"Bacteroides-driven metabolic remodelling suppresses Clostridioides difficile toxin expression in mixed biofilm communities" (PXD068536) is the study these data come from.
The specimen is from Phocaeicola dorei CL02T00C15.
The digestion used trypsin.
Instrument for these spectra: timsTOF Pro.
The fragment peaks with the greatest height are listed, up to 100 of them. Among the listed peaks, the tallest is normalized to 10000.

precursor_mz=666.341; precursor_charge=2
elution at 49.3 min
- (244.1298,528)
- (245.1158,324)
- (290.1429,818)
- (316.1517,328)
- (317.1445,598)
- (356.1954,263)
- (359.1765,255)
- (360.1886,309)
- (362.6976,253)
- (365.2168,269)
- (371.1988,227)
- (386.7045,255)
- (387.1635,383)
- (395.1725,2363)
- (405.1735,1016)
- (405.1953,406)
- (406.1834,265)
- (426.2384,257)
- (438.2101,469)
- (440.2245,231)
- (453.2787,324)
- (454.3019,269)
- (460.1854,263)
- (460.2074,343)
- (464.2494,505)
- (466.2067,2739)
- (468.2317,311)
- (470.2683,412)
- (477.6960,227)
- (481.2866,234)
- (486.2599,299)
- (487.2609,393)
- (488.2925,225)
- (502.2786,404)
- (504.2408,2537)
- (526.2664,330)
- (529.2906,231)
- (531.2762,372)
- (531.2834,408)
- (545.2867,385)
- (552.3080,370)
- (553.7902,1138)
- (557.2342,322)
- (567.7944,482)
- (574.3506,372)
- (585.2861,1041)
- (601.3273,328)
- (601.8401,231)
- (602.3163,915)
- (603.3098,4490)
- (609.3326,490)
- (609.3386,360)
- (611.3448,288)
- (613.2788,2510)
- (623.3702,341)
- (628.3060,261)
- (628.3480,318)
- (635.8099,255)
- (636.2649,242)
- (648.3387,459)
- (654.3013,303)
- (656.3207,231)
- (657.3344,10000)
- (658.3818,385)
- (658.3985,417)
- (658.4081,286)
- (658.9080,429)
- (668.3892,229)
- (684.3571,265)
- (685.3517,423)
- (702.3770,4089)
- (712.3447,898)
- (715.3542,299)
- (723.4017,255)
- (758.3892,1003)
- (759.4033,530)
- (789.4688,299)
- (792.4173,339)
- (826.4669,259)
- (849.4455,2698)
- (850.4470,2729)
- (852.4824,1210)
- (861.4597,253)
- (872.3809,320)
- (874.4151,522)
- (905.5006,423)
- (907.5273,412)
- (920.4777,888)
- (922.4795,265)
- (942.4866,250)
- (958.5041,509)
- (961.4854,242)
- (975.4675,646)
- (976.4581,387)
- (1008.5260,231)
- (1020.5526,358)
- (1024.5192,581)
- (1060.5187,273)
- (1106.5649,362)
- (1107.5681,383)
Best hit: QPWAFVVVDDR
ID confidence: almost certain
Lower-ranked matches: none found
Bonds covered: 9 of 10
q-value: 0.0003
Observed mass: 1330.667 Da
Ions assigned: 290.1429 is y2; 387.1635 is y3-H2O; 395.1725 is b3-NH3; 405.1735 is y3; 405.1953 is internal WAF; 466.2067 is b4-NH3; 504.2408 is y4; 553.7902 is y9++; 602.3163 is y10++; 603.3098 is y5; 613.2788 is b5-NH3; 657.3344 is prec-H2O++; 685.3517 is y6-NH3; 702.3770 is y6; 712.3447 is b6-NH3; 849.4455 is y7; 850.4470 is y7 isotope; 920.4777 is y8; 1024.5192 is b9-H2O; 1106.5649 is y9; 1107.5681 is y9 isotope